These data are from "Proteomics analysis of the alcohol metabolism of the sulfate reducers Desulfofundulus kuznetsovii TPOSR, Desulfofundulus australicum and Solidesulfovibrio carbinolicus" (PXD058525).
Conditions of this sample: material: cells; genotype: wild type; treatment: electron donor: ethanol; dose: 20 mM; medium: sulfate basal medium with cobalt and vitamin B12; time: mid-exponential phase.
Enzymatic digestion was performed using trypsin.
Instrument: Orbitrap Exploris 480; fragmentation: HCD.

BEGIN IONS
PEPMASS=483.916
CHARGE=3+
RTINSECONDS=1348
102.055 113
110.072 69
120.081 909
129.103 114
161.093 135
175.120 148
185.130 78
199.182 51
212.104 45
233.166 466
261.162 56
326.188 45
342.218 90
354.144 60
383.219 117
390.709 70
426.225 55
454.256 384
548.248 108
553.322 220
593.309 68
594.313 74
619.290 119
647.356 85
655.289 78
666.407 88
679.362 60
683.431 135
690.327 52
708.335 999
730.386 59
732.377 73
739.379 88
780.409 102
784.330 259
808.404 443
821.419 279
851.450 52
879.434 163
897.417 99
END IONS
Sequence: HDTPFGELVAAHR 0.99
Mods: none
Molecular formula: C64H96N20O19
Bonds covered: 7 of 12
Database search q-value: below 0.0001
Protein match: CBS domain-containing protein (C3Y92_17195, A0A4P6HQ95)
Residues: 16-28
Observed mass: 1448.726 Da
Residues the ladder does not order: H1-T3, P4-G6, A11-H12
Interpreted peaks: immonium F (120.08); y4 (454.26); b7 (784.33); y5 (553.32); y1 (175.12); y3 (383.22); immonium E (102.06); b8 (897.42); y6 (666.41); b6 (655.29); immonium H (110.07); b3 (354.14)
Looks chimeric with: FIDRFEAA, charge 2, m/z 484.75; its peaks: y2 (161.09); b2 (261.16); y5 (593.31); b5 (679.36); y6 (708.34); b6 (808.40); y7 (821.42)